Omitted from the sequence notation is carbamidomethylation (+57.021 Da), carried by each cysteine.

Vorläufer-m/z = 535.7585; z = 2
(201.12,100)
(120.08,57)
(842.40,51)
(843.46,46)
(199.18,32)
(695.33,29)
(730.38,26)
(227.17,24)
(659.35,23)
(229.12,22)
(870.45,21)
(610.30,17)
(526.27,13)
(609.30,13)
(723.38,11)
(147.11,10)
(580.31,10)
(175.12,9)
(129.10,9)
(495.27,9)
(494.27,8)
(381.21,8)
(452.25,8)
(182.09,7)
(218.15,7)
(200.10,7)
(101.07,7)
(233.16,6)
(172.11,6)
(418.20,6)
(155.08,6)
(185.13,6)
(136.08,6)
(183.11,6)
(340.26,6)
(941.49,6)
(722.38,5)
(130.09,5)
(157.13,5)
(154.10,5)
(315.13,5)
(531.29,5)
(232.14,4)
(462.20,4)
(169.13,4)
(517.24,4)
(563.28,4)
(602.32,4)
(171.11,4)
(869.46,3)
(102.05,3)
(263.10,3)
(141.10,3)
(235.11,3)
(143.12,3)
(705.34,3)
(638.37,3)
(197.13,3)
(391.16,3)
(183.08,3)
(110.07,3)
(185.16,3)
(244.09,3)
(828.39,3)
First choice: DLFDQAYAK (prob. 99%)
Elemental formula: C49H71N11O16
Precursor mass error: -5.2 ppm
Explained intensity: 49%
Bonds covered: 7 of 8
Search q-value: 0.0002
Measured neutral mass: 1069.502 Da
Order taken from the database: D1-L2
Peak labels: 101.07 = immonium Q; 120.08 = immonium F; 129.10 = y(1)-H2O; 130.09 = y(1)-NH3; 136.08 = immonium Y; 147.11 = y(1); 172.11 = int QA-CO; 200.10 = int QA; 201.12 = a(2); 218.15 = y(2); 229.12 = b(2); 235.11 = int AY; 244.09 = int DQ; 263.10 = int FD; 315.13 = int DQA; 381.21 = y(3); 391.16 = int FDQ; 452.25 = y(4); 462.20 = int FDQA; 563.28 = y(5)-NH3; 580.31 = y(5); 695.33 = y(6); 842.40 = y(7)
Probably mixed in: LILAGALGGER, 2+, precursor 535.32. Ions: 175.12 = y(1); 227.17 = b(2); 340.26 = b(3); 418.20 = y(4); 531.29 = y(5); 602.32 = y(6); 659.35 = y(7); 730.38 = y(8)

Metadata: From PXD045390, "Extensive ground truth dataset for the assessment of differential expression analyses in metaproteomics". The protease used was trypsin. The instrument was Orbitrap Exploris 480, and the fragmentation method was HCD.